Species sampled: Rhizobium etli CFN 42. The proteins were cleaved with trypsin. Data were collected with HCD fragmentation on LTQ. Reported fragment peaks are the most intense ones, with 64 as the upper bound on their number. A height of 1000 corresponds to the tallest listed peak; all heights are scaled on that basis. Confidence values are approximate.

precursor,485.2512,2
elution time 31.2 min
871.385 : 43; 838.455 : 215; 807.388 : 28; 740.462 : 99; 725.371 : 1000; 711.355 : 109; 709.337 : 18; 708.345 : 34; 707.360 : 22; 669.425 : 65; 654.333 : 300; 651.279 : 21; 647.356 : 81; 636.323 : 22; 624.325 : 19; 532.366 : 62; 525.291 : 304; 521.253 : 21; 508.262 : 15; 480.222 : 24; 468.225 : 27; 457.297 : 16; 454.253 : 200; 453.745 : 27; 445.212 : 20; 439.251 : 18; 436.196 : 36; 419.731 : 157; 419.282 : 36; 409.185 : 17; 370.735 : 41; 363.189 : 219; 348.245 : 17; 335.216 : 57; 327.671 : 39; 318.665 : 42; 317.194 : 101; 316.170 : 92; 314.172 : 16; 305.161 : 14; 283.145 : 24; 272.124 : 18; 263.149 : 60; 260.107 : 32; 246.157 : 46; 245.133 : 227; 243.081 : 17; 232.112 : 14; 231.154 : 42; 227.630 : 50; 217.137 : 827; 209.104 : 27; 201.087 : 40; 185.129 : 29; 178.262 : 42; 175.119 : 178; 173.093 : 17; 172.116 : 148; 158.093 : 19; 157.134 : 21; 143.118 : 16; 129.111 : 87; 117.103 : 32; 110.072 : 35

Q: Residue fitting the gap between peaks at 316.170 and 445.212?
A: The spacing comes out at 129.042. That corresponds to glutamate (E), residue mass 129.043.

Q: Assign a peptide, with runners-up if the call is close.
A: MLAEAHAAR - 0.99

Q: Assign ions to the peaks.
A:
y1 175.119
y2 246.157
y3 317.194
y4 454.253
y4^2 227.630
y5 525.291
y5^2 263.149
y6 654.333
y6^2 327.671
y7 725.371
y7^2 363.189
y8 838.455
y8^2 419.731
b2 245.133
b3 316.170
b4 445.212
y1-17 158.093
y5-17 508.262
y6-18 636.323
y6-18^2 318.665
y7-18 707.360
y7-17 708.345
a2 217.137
LA-28 internal 157.134
AE-28 internal 173.093
LA internal 185.129
AE internal 201.087
AH internal 209.104
AEA internal 272.124
LAE internal 314.172
AEAH internal 409.185
immonium H 110.072